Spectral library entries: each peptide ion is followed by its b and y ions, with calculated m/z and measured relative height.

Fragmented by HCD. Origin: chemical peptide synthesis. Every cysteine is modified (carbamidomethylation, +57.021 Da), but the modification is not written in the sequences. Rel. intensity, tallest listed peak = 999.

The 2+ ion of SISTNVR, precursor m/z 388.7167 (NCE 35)
175.119 | 170 [y1] / 201.123 | 110 [b2] / 274.187 | 30 [y2] / 388.230 | 70 [y3] / 489.278 | 80 [y4] / 576.310 | 999 [y5]

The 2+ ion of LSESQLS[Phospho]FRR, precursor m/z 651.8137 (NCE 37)
175.119 | 999 [y1] / 201.123 | 509 [b2] / 417.198 | 80 [b4] / 478.288 | 120 [y3]

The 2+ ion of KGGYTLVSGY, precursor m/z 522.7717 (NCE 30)
182.081 | 999 [y1] / 186.124 | 20 [b2] / 239.103 | 629 [y2] / 326.135 | 380 [y3] / 403.724 | 50 [b8 2+] / 406.208 | 50 [b4] / 425.203 | 50 [y4] / 507.256 | 70 [b5] /
620.340 | 390 [b6] / 719.409 | 619 [b7] / 806.441 | 260 [b8] / 863.462 | 280 [b9]

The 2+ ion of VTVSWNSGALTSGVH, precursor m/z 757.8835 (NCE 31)
156.077 | 929 [y1] / 201.123 | 889 [b2] / 255.145 | 90 [y2] / 300.192 | 60 [b3] / 312.167 | 290 [y3] / 371.198 | 10 [y8 2+] / 387.224 | 260 [b4] / 399.199 | 480 [y4] /
500.246 | 629 [y5] / 564.775 | 60 [y11 2+] / 573.303 | 30 [b5] / 608.291 | 50 [y12 2+] / 613.330 | 410 [y6] / 657.826 | 30 [y13 2+] / 684.367 | 190 [y7] / 687.346 | 30 [b6] /
708.349 | 20 [y14 2+] / 741.389 | 609 [y8] / 774.378 | 20 [b7] / 828.421 | 789 [y9] / 902.437 | 20 [b9] / 942.464 | 999 [y10] / 1128.543 | 410 [y11] / 1215.575 | 729 [y12] /
1314.644 | 160 [y13] / 1415.691 | 20 [y14]

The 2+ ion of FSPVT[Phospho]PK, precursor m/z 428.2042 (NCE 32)
147.113 | 190 [y1] / 235.108 | 370 [b2] / 244.166 | 829 [y2] / 311.154 | 999 [y5 2+] / 354.670 | 30 [y6 2+] / 425.180 | 130 [y3] / 524.248 | 220 [y4] / 621.301 | 889 [y5] /
708.333 | 210 [y6]